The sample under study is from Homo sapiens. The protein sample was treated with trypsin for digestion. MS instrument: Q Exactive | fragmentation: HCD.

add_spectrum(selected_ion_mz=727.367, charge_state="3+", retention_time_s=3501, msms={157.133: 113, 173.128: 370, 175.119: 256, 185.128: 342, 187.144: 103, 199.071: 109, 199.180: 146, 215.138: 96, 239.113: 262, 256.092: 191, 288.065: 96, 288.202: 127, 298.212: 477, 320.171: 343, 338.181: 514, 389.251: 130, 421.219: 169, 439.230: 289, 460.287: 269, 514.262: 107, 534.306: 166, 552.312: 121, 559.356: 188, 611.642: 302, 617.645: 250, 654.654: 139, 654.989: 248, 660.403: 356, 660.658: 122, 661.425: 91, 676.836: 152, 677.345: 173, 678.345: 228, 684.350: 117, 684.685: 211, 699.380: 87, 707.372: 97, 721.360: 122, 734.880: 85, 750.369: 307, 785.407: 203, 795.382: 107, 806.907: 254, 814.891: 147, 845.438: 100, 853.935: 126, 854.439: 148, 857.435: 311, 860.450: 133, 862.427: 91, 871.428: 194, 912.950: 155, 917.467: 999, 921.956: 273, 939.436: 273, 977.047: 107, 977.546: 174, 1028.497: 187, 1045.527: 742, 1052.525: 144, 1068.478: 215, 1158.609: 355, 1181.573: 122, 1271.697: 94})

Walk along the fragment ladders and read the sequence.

The neutral mass is 2179.079 Da for the 3+ precursor at m/z 727.367.

y series (read from the C-terminus; start 19.018, water plus a proton):
y1 175.119: +156.101 = R
y2 288.202: +113.083 = L/I
y3 389.251: +101.049 = T
y4 460.287: +71.036 = A
y5 559.356: +99.069 = V
y6 660.403: +101.047 = T
y7 1068.478: +408.075 = C(+305.07)
y8 1181.573: +113.095 = L/I
Gap from the last y ion to MH+: 998.51 = an unread stretch

b-ion ladder, read starting at the N-terminus, from a single proton (1.007):
b? 338.181: +337.174 = an unread stretch
b? 439.230: +101.049 = T
b? 552.312: +113.082 = L/I
b? 699.380: +147.068 = F
b? 871.428: +172.048 = perhaps D + G (order unknown)

Joining the ladders at b 871.428 and y 1181.573: 128.09 = K

That gives <gap 337.174>TLF<gap 172.048>KLC(+305.07)TVATLR; these steps do not settle the rest. L = Leu or Ile.

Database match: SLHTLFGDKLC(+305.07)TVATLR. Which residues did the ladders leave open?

337.174: SLH, 337.175 by calculation
172.048: GD, 172.048 by calculation
Its calculated mass is 2179.077 Da, and the precursor gives 2179.079.

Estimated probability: 0.90
Peaks accounted for:
m/z 175.119: y1
m/z 288.202: y2
m/z 389.251: y3
m/z 460.287: y4
m/z 559.356: y5
m/z 660.403: y6
m/z 1068.478: y7
m/z 1181.573: y8
m/z 814.891: y12++
m/z 921.956: y14++
m/z 660.658: y15+++
m/z 338.181: b3
m/z 439.230: b4
m/z 552.312: b5
m/z 699.380: b6
m/z 871.428: b8
m/z 862.427: y13-H2O++
m/z 912.950: y14-H2O++
m/z 320.171: b3-H2O
m/z 421.219: b4-H2O
m/z 534.306: b5-H2O
m/z 173.128: a2
m/z 721.360: parent-H2O+++